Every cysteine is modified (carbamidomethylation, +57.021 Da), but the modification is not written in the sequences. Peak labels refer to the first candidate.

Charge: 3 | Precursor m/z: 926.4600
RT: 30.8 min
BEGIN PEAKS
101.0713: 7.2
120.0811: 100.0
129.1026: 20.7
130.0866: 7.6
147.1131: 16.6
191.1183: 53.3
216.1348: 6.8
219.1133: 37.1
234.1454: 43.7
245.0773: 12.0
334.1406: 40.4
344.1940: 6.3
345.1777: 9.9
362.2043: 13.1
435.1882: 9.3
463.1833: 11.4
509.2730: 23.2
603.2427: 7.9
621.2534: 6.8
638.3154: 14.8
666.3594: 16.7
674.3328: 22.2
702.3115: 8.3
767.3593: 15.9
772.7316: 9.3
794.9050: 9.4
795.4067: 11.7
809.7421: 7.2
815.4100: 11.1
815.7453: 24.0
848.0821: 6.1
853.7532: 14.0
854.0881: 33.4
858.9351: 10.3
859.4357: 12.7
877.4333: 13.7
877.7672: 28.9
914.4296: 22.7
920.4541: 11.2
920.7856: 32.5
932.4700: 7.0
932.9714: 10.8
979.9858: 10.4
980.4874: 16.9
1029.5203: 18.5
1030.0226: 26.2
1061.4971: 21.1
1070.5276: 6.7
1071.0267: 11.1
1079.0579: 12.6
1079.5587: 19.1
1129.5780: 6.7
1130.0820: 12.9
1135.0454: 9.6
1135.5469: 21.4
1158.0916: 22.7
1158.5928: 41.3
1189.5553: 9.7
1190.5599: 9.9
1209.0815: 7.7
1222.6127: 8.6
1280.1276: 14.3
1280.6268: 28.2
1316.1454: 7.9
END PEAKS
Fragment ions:
* 147.1131 = y(1) +K
* 234.1454 = y(2) +S
* 362.2043 = y(3) +Q
* 509.2730 = y(4) +F
* 638.3154 = y(5) +E
* 767.3593 = y(6) +E
* 914.4296 = y(7) +F
* 1061.4971 = y(8) +F
* 1189.5553 = y(9) +Q
* 979.9858 = y(15)^2+
* 1029.5203 = y(16)^2+ +V
* 1079.0579 = y(17)^2+ +V
* 1129.5780 = y(18)^2+ +T
* 1158.0916 = y(19)^2+ +G
* 1222.6127 = y(20)^2+ +E
* 815.4100 = y(20)^3+
* 1280.1276 = y(21)^2+ +D
* 853.7532 = y(21)^3+
* 877.4333 = y(22)^3+ +A
* 219.1133 = b(2) +FA
* 334.1406 = b(3) +D
* 463.1833 = b(4) +E
* 621.2534 = b(6) +GT
* 674.3328 = b(12)^2+
* 794.9050 = b(14)^2+ +IQ
* 858.9351 = b(15)^2+ +Q
* 932.4700 = b(16)^2+ +F
* 1070.5276 = b(18)^2+ +FE
* 1135.0454 = b(19)^2+ +E
* 129.1026 = y(1)-18
* 130.0866 = y(1)-17
* 216.1348 = y(2)-18
* 344.1940 = y(3)-18
* 345.1777 = y(3)-17
* 603.2427 = b(6)-18
* 702.3115 = b(7)-18
* 191.1183 = a(2)
* 435.1882 = a(4)
* 920.4541 = p-18^3+
* 920.7856 = p-17^3+
* 245.0773 = internal-DE
* 101.0713 = imm Q
* 120.0811 = imm F
* 795.4067 = b(14)^2+ isotope
* 815.7453 = y(20)^3+ isotope
* 854.0881 = y(21)^3+ isotope
* 859.4357 = b(15)^2+ isotope
* 877.7672 = y(22)^3+ isotope
* 932.9714 = b(16)^2+ isotope
* 980.4874 = y(15)^2+ isotope
* 1030.0226 = y(16)^2+ isotope
* 1071.0267 = b(18)^2+ isotope
* 1079.5587 = y(17)^2+ isotope
* 1130.0820 = y(18)^2+ isotope
* 1135.5469 = b(19)^2+ isotope
* 1158.5928 = y(19)^2+ isotope
* 1190.5599 = y(9) isotope
* 1280.6268 = y(21)^2+ isotope
Candidate: FADEGTVVKREDIQQFFEEFQSK
Reliability: confident
Other possibilities: none
Mods: none | Formula: C125H185N31O41 | Calculated monoisotopic mass: 2776.3344 Da | Bonds covered: 18 of 22 | Order not shown by the fragments: K9-D12, I13-Q14

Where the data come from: The sample was sourced from Homo sapiens. Proteolytic enzyme: trypsin. The technique used to fragment the peptides was HCD.